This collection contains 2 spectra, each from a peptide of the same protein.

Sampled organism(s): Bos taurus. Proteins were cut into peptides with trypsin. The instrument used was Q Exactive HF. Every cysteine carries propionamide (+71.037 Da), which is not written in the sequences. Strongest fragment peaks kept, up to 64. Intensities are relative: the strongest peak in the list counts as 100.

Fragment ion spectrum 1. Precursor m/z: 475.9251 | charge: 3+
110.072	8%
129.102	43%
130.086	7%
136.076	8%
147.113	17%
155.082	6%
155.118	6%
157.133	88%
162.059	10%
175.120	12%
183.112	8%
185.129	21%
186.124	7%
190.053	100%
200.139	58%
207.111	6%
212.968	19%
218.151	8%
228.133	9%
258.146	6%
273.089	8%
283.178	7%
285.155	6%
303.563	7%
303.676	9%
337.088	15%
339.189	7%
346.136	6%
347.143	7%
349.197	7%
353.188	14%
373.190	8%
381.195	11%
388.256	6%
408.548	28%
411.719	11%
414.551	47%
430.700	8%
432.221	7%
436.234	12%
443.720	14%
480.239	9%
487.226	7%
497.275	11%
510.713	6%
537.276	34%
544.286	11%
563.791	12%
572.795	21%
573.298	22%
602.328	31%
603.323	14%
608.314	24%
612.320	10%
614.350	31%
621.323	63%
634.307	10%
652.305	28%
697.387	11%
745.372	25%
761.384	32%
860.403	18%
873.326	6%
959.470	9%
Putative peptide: AIPGKVDHATGFGR
Posterior probability: 0.99
Explained peaks:
110.072	8% <imm H>
129.102	43% <?>
130.086	7% <?>
136.076	8% <?>
147.113	17% <?>
155.082	6% <?>
155.118	6% <?>
157.133	88% <a2>
162.059	10% <?>
175.120	12% <y1>
183.112	8% <?>
185.129	21% <b2>
186.124	7% <?>
190.053	100% <?>
200.139	58% <?>
207.111	6% <?>
212.968	19% <?>
218.151	8% <?>
228.133	9% <?>
258.146	6% <?>
273.089	8% <?>
283.178	7% <internal PGK>
285.155	6% <?>
303.563	7% <?>
303.676	9% <?>
337.088	15% <?>
339.189	7% <?>
346.136	6% <?>
347.143	7% <?>
349.197	7% <?>
353.188	14% <?>
373.190	8% <y7^2+>
381.195	11% <?>
388.256	6% <?>
408.548	28% <?>
411.719	11% <?>
414.551	47% <y12^3+>
430.700	8% <y8^2+>
432.221	7% <?>
436.234	12% <y4>
443.720	14% <?>
480.239	9% <y9^2+>
487.226	7% <?>
497.275	11% <internal PGKVD>
510.713	6% <?>
537.276	34% <y5>
544.286	11% <y10^2+>
563.791	12% <y11-18^2+>
572.795	21% <y11^2+>
573.298	22% <y11^2+ iso1>
602.328	31% <?>
603.323	14% <?>
608.314	24% <y6>
612.320	10% <y12-18^2+>
614.350	31% <?>
621.323	63% <y12^2+>
634.307	10% <?>
652.305	28% <?>
697.387	11% <?>
745.372	25% <y7>
761.384	32% <?>
860.403	18% <y8>
873.326	6% <?>
959.470	9% <y9>

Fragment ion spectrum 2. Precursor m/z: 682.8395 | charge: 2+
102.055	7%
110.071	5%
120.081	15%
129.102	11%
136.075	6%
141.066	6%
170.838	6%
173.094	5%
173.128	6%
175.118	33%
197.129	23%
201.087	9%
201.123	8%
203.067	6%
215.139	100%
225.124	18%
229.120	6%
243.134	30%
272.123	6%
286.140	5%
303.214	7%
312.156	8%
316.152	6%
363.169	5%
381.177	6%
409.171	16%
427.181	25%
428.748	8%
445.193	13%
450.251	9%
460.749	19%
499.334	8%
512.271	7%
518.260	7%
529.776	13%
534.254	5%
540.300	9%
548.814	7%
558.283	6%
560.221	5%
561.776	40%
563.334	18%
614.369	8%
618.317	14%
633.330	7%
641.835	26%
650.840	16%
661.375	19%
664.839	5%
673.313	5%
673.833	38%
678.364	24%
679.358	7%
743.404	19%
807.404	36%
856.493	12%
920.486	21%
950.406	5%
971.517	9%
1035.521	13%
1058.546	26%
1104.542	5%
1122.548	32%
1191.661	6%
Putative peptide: ELSDLEDLM(ox)KR
Posterior probability: 0.99
Explained peaks:
102.055	7% <a1>
110.071	5% <?>
120.081	15% <?>
129.102	11% <?>
136.075	6% <?>
141.066	6% <?>
170.838	6% <?>
173.094	5% <?>
173.128	6% <internal LS-28>
175.118	33% <y1>
197.129	23% <?>
201.087	9% <?>
201.123	8% <internal LS>
203.067	6% <internal SD>
215.139	100% <a2>
225.124	18% <b2-18>
229.120	6% <internal DL>
243.134	30% <b2>
272.123	6% <?>
286.140	5% <?>
303.214	7% <y2>
312.156	8% <b3-18>
316.152	6% <internal LSD>
363.169	5% <?>
381.177	6% <?>
409.171	16% <?>
427.181	25% <b4-18>
428.748	8% <y7-64^2+>
445.193	13% <b4>
450.251	9% <y3>
460.749	19% <y7^2+>
499.334	8% <y4-64>
512.271	7% <?>
518.260	7% <y8^2+>
529.776	13% <y9-64^2+>
534.254	5% <?>
540.300	9% <?>
548.814	7% <?>
558.283	6% <b5>
560.221	5% <?>
561.776	40% <y9^2+>
563.334	18% <y4>
614.369	8% <?>
618.317	14% <y10^2+>
633.330	7% <?>
641.835	26% <?>
650.840	16% <prec-64^2+>
661.375	19% <?>
664.839	5% <?>
673.313	5% <?>
673.833	38% <prec-18^2+>
678.364	24% <y5>
679.358	7% <?>
743.404	19% <y6-64>
807.404	36% <y6>
856.493	12% <y7-64>
920.486	21% <y7>
950.406	5% <?>
971.517	9% <y8-64>
1035.521	13% <y8>
1058.546	26% <y9-64>
1104.542	5% <y9-18>
1122.548	32% <y9>
1191.661	6% <?>

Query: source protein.
Glyoxalase domain-containing protein 4 (GLOD4, A0AAF6DM94).

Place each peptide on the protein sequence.
AIPGKVDHATGFGR (188-201), ELSDLEDLMKR (210-220).

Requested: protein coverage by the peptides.
7% of the protein: 25 of 339 residues.